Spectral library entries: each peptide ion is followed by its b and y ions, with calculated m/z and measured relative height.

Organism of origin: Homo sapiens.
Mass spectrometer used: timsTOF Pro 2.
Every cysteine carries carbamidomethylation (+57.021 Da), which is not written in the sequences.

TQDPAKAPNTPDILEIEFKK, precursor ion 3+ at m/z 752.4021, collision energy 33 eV
```text
230.114 ... 48 <b(2)>
275.208 ... 29 <y(2)>
345.140 ... 58 <b(3)>
422.276 ... 29 <y(3)>
462.233 ... 63 <b(9)^2+>
510.310 ... 29 <y(8)^2+>
512.757 ... 66 <b(10)^2+>
551.319 ... 30 <y(4)>
561.283 ... 61 <b(11)^2+>
616.350 ... 51 <y(10)^2+>
618.796 ... 60 <b(12)^2+>
641.325 ... 47 <b(6)>
664.403 ... 43 <y(5)>
666.874 ... 43 <y(11)^2+>
675.338 ... 40 <b(13)^2+>
712.362 ... 42 <b(7)>
731.880 ... 60 <b(14)^2+>
772.422 ... 47 <y(13)^2+>
793.445 ... 29 <y(6)>
796.402 ... 47 <b(15)^2+>
807.940 ... 40 <y(14)^2+>
809.415 ... 44 <b(8)>
852.944 ... 7 <b(16)^2+>
871.988 ... 20 <y(15)^2+>
906.529 ... 34 <y(7)>
907.507 ... 40 <y(16)^2+>
917.465 ... 20 <b(17)^2+>
923.458 ... 34 <b(9)>
956.033 ... 78 <y(17)^2+>
990.999 ... 30 <b(18)^2+>
1013.546 ... 100 <y(18)^2+>
1019.614 ... 39 <y(8)>
1024.506 ... 44 <b(10)>
1077.576 ... 20 <y(19)^2+>
1134.641 ... 26 <y(9)>
1231.693 ... 34 <y(10)>
1332.741 ... 28 <y(11)>
1446.784 ... 33 <y(12)>
1543.837 ... 43 <y(13)>
```

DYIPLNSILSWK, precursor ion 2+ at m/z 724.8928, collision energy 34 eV
```text
279.098 ... 100 <b(2)>
392.182 ... 56 <b(3)>
420.224 ... 56 <y(3)>
489.234 ... 52 <b(4)>
602.318 ... 53 <b(5)>
646.392 ... 9 <y(5)>
1057.604 ... 57 <y(9)>
```

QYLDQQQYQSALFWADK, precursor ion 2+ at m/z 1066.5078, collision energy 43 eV
```text
519.256 ... 47 <y(4)>
648.299 ... 32 <b(5)>
666.325 ... 77 <y(5)>
850.446 ... 95 <y(7)>
904.416 ... 31 <b(7)>
937.478 ... 50 <y(8)>
1067.479 ... 38 <b(8)>
1228.600 ... 74 <y(10)>
1466.691 ... 100 <b(12)>
```

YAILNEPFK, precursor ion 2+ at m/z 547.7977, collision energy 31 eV
```text
235.108 ... 14 <b(2)>
294.181 ... 12 <y(2)>
348.192 ... 13 <b(3)>
391.234 ... 34 <y(3)>
461.276 ... 19 <b(4)>
520.277 ... 19 <y(4)>
634.320 ... 53 <y(5)>
704.361 ... 13 <b(6)>
747.404 ... 84 <y(6)>
860.488 ... 100 <y(7)>
931.525 ... 58 <y(8)>
948.483 ... 6 <b(8)>
```

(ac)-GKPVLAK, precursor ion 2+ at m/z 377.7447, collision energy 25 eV
```text
218.150 ... 67 <y(2)>
228.134 ... 71 <b(2)>
325.187 ... 100 <b(3)>
331.234 ... 77 <y(3)>
424.255 ... 63 <b(4)>
430.302 ... 46 <y(4)>
537.340 ... 53 <b(5)>
608.377 ... 51 <b(6)>
```

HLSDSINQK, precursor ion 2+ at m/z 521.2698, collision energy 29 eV
```text
251.150 ... 25 <b(2)>
275.171 ... 24 <y(2)>
338.182 ... 6 <b(3)>
389.214 ... 16 <y(3)>
453.209 ... 25 <b(4)>
540.241 ... 26 <b(5)>
589.330 ... 28 <y(5)>
653.325 ... 14 <b(6)>
704.357 ... 27 <y(6)>
767.368 ... 13 <b(7)>
791.389 ... 100 <y(7)>
895.427 ... 14 <b(8)>
904.473 ... 27 <y(8)>
```

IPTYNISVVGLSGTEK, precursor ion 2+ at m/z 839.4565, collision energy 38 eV
```text
312.192 ... 85 <b(3)>
377.203 ... 75 <y(3)>
434.225 ... 53 <y(4)>
475.255 ... 69 <b(4)>
521.257 ... 33 <y(5)>
589.298 ... 95 <b(5)>
634.341 ... 67 <y(6)>
691.362 ... 58 <y(7)>
702.382 ... 49 <b(6)>
789.414 ... 28 <b(7)>
790.430 ... 54 <y(8)>
888.483 ... 42 <b(8)>
889.499 ... 27 <y(9)>
976.531 ... 57 <y(10)>
987.551 ... 51 <b(9)>
1089.615 ... 73 <y(11)>
1203.658 ... 22 <y(12)>
1366.721 ... 100 <y(13)>
1467.769 ... 33 <y(14)>
```

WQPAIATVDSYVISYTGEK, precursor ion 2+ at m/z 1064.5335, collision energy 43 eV
```text
315.145 ... 100 <b(2)>
434.225 ... 30 <y(4)>
483.235 ... 68 <b(4)>
596.319 ... 51 <b(5)>
597.288 ... 45 <y(5)>
667.356 ... 50 <b(6)>
684.320 ... 83 <y(6)>
768.404 ... 9 <b(7)>
797.404 ... 51 <y(7)>
867.472 ... 64 <b(8)>
896.472 ... 41 <y(8)>
982.499 ... 20 <b(9)>
1059.536 ... 29 <y(9)>
1069.531 ... 77 <b(10)>
1261.595 ... 19 <y(11)>
1360.663 ... 37 <y(12)>
1461.711 ... 47 <y(13)>
```

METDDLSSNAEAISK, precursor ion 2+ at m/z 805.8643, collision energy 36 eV
```text
234.145 ... 7 <y(2)>
261.090 ... 41 <b(2)>
347.229 ... 27 <y(3)>
362.138 ... 88 <b(3)>
418.266 ... 71 <y(4)>
477.165 ... 43 <b(4)>
547.309 ... 50 <y(5)>
592.192 ... 100 <b(5)>
618.346 ... 33 <y(6)>
705.276 ... 91 <b(6)>
732.389 ... 16 <y(7)>
792.308 ... 43 <b(7)>
819.421 ... 94 <y(8)>
879.340 ... 33 <b(8)>
906.453 ... 95 <y(9)>
1019.537 ... 36 <y(10)>
1064.420 ... 36 <b(10)>
1134.564 ... 36 <y(11)>
1193.463 ... 44 <b(11)>
1249.591 ... 36 <y(12)>
1264.500 ... 41 <b(12)>
1350.638 ... 67 <y(13)>
1377.584 ... 16 <b(13)>
1479.681 ... 36 <y(14)>
```

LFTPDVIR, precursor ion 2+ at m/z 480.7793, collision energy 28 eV
```text
261.160 ... 12 <b(2)>
288.203 ... 6 <y(2)>
362.207 ... 12 <b(3)>
387.271 ... 15 <y(3)>
502.298 ... 12 <y(4)>
599.351 ... 100 <y(5)>
673.356 ... 1 <b(6)>
700.399 ... 77 <y(6)>
847.467 ... 26 <y(7)>
```

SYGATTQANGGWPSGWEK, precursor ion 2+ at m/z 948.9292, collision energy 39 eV
```text
480.209 ... 60 <b(5)>
519.256 ... 57 <y(4)>
703.341 ... 75 <y(6)>
709.315 ... 100 <b(7)>
946.442 ... 31 <y(8)>
951.417 ... 59 <b(10)>
1003.463 ... 62 <y(9)>
```

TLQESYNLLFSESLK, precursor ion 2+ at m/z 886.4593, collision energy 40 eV
```text
343.198 ... 64 <b(3)>
347.229 ... 58 <y(3)>
472.240 ... 36 <b(4)>
476.271 ... 34 <y(4)>
559.272 ... 33 <b(5)>
563.304 ... 67 <y(5)>
710.372 ... 80 <y(6)>
722.336 ... 15 <b(6)>
823.456 ... 100 <y(7)>
836.378 ... 32 <b(7)>
936.540 ... 30 <y(8)>
949.463 ... 51 <b(8)>
1050.583 ... 56 <y(9)>
1062.547 ... 14 <b(9)>
1209.615 ... 48 <b(10)>
1213.646 ... 13 <y(10)>
1300.678 ... 22 <y(11)>
1429.721 ... 23 <y(12)>
1512.722 ... 16 <b(13)>
1557.780 ... 21 <y(13)>
```